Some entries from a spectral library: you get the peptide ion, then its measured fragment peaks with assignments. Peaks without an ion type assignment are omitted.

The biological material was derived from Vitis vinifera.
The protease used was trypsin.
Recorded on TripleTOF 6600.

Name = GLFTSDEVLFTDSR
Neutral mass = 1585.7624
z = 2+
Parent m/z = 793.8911
#MZ;Abundance;Ion
120.081;100;F immonium
143.119;37;a2
245.122;37;y2-NH3
262.146;100;y2
478.228;37;y4
608.267;37;y5-NH3
625.301;42;y5
738.396;100;y6
837.417;37;y7
966.464;37;y8
1081.499;37;y9
1269.576;37;y11
1270.587;37;y11 isotope
1416.656;5;y12
Confidence in the match: confident